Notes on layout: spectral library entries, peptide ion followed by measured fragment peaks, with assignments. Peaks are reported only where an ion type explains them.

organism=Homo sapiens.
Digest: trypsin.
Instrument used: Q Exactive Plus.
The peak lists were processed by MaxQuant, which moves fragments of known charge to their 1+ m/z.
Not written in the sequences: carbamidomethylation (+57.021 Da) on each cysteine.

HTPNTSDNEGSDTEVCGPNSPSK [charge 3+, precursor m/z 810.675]
102.055  4 (Imm-E)
147.113  3 (y1)
239.114  15 (b2)
331.198  21 (y3)
418.228  8 (y4)
498.703  5 (b9(2+))
551.256  3 (b5)
629.329  16 (y6)
678.771  14 (b13(2+))
686.346  53 (y7)
753.317  9 (b7)
792.823  6 (b15(2+))
846.377  100 (y8)
867.359  6 (b8)
945.440  42 (y9)
996.398  14 (b9)
1035.410  4 (b10-18)
1053.415  8 (b10)
1074.472  9 (y10)
1140.448  6 (b11)
1175.526  6 (y11)
1255.465  9 (b12)
1338.515  18 (b13-18)
1356.539  3 (b13)
1434.614  3 (y14)
1467.558  19 (b14-18)
1485.558  13 (b14)
1584.623  3 (b15)
Certainty: secure

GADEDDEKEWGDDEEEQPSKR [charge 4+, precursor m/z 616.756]
101.071  33 (a2)
102.055  7 (Imm-E)
129.066  24 (b2)
159.092  4 (Imm-W)
175.120  7 (y1)
217.082  10 (internal DE-28)
244.093  6 (b3)
245.077  13 (internal DE)
487.298  25 (y4)
621.279  5 (y15(3+))
866.892  8 (y14(2+))
1046.433  4 (y17(2+))
1117.519  10 (y9)
1289.560  29 (y11)
1475.640  16 (y12)
1604.693  10 (y13)
1976.848  13 (y16)
2091.875  38 (y17)
2202.893  9 (y18-18)
2220.914  39 (y18)
2335.942  100 (y19)
Certainty: secure